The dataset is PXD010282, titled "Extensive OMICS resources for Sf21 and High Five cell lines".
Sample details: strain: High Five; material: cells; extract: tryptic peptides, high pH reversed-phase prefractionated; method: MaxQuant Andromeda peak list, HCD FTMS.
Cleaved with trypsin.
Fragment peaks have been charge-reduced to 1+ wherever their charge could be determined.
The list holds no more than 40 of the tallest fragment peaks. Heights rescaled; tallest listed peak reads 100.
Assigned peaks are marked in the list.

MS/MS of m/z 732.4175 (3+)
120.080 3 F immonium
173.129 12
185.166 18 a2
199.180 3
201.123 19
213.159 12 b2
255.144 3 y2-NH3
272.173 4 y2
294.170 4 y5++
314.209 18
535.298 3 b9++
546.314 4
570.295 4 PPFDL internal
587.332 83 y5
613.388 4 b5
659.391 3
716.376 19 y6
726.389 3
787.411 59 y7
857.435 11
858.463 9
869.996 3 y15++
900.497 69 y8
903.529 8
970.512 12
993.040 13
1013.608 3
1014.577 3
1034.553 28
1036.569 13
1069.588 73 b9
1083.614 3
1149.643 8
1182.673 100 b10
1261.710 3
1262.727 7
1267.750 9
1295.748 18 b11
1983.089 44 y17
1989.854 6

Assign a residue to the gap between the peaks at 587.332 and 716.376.
The peaks are 129.044 apart, matching glutamate (E) with residue mass 129.043.

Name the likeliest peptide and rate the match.
1. VLMLRPPFDLILAEPAFPR 99%

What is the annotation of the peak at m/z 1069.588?
m/z: 1069.588 | Ion: b9 | Description: the first 9 residues (VLMLRPPFD), charge 1+